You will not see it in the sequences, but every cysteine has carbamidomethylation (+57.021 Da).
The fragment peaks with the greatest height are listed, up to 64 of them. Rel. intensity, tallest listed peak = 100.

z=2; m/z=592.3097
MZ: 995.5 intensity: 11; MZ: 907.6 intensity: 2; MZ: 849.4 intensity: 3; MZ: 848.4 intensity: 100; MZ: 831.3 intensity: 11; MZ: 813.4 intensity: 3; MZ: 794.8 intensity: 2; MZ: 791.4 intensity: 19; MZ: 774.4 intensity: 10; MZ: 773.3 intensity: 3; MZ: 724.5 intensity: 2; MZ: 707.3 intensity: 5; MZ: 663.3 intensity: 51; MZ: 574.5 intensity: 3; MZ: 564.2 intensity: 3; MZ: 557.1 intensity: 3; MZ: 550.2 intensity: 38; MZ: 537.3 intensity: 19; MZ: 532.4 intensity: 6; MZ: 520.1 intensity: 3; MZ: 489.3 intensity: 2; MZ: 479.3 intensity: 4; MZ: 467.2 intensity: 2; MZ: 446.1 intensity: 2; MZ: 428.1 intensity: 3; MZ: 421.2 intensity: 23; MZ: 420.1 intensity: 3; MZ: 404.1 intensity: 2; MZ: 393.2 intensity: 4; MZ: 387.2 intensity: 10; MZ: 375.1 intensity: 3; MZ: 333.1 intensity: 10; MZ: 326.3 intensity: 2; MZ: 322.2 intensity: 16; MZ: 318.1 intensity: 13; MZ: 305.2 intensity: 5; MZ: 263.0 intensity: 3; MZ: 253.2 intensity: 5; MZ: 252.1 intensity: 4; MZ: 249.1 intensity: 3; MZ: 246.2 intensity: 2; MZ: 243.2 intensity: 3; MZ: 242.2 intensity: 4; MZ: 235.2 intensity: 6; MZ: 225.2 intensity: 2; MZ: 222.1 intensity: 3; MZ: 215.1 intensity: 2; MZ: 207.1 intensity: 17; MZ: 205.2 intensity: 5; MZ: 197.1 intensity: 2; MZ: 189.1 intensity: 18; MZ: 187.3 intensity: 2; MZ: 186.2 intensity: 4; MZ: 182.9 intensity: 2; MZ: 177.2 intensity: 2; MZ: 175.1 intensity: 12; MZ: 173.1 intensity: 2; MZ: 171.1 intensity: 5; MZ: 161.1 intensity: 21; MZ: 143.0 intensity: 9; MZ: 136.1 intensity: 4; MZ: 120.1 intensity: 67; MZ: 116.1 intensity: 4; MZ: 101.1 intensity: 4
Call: TSFGQLEVFR
Chance of being right: 0.99
Modified residues: none
Chemical formula: C54H82N14O16
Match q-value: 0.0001
Residues whose order the peaks leave open: T1-S2
Peak annotations: {"imm F": 120.1, "a(2)": 161.1, "b(2)-H2O": 171.1, "y(1)": 175.1, "b(2)": 189.1, "y(2)-NH3": 305.2, "b(3)-H2O": 318.1, "y(2)": 322.2, "b(4)-H2O": 375.1, "y(6)-H2O(2+)": 387.2, "b(4)": 393.2, "y(3)-NH3": 404.1, "y(3)": 421.2, "y(4)": 550.2, "y(5)": 663.3, "y(6)-H2O": 773.3, "y(6)-NH3": 774.4, "y(6)": 791.4, "y(7)-NH3": 831.3, "y(7)": 848.4, "y(7) 13C": 849.4, "y(8)": 995.5}

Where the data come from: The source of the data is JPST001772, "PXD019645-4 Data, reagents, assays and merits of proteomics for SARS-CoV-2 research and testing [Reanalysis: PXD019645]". Proteins were subjected to digestion with trypsin. MS/MS acquired on Orbitrap Fusion Lumos. Fragment masses are of low resolution, good to about 0.5 m/z.